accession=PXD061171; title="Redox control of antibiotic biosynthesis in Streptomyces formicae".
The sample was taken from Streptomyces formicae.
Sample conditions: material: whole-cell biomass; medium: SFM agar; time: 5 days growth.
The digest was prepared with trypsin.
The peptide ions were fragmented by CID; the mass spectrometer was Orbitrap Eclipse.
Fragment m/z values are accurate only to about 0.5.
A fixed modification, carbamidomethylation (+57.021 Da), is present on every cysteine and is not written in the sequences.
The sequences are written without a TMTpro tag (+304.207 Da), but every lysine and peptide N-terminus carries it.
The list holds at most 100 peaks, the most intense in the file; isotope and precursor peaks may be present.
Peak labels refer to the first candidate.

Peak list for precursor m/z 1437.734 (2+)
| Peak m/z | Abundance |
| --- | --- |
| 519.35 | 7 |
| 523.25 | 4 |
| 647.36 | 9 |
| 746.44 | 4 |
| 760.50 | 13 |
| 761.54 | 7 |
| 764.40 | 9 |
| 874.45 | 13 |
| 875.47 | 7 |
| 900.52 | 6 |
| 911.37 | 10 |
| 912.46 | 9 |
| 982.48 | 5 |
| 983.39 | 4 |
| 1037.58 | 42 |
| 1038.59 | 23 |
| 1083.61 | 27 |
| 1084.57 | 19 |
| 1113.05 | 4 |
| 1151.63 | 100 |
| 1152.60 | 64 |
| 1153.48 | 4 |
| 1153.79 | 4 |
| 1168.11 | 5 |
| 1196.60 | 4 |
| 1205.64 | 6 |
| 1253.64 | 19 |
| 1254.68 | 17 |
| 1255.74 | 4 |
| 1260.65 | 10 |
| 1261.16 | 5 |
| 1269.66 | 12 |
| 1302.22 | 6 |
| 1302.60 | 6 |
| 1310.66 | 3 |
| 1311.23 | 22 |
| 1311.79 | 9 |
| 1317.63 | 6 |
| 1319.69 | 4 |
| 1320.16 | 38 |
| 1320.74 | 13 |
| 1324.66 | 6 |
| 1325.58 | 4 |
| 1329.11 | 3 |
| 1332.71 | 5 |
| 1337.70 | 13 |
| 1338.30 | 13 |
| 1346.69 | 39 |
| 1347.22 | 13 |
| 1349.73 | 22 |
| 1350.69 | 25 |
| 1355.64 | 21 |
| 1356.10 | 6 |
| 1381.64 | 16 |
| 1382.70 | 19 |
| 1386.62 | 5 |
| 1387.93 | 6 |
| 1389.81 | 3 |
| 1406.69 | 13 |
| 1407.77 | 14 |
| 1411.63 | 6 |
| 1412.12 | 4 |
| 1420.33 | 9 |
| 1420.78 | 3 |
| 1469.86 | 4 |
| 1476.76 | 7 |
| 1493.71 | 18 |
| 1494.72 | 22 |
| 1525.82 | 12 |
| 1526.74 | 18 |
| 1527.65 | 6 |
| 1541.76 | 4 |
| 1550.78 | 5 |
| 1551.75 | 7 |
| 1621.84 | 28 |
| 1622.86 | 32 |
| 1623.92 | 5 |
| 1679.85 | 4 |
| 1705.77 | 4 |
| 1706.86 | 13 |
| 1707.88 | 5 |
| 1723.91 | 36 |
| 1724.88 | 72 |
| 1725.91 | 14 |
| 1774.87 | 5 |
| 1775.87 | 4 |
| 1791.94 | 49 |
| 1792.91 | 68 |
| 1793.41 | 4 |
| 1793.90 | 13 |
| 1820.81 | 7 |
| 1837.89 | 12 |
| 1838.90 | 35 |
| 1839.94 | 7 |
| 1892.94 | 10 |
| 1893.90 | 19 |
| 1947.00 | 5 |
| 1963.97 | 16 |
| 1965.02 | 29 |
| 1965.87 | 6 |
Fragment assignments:
b2 519.35
y5 523.25
b3 647.36
y7-H2O 746.44
b4 760.50
b4 iso1 761.54
y7 764.40
b5 874.45
b5 iso1 875.47
y8 911.37
y9 982.48
b6 1037.58
b6 iso1 1038.59
y10 1083.61
y10 iso1 1084.57
b7 1151.63
b7 iso1 1152.60
y11 1196.60
y12 1253.64
y12 iso1 1254.68
y13 1324.66
y13 iso1 1325.58
b9-NH3 1332.71
b9 1349.73
y14 1381.64
b10-NH3 1389.81
b10 1406.69
b10 iso1 1407.77
b11-NH3 1476.76
b11 1493.71
y16 1525.82
b12 1550.78
b13 1621.84
b13 iso1 1622.86
y18-NH3 1706.86
y18-NH3 iso1 1707.88
y18 1723.91
b15-NH3 1774.87
b15-NH3 iso1 1775.87
b15 1791.94
y19-NH3 1820.81
y19 1837.89
b16 1892.94
b17-NH3 1947.00
b17 1963.97
Ranked matches:
- DVQLNYNPTGSGAGITAFLQGQTAF	0.99
PTMs: only the fixed ones
Formula: C122[13C]7H197N31[15N]2O41
Intensity explained: 51%
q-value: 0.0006
Source protein: Phosphate-binding protein (KY5_3809, A0A291QBG6)
Position in protein: 82-106
Organism: Streptomyces formicae
Measured neutral mass: 2873.453 Da
Specificity: one end was not made by the enzyme
Stretches of unproven order: D1-V2, P8-T9, L19-Q20, G21-F25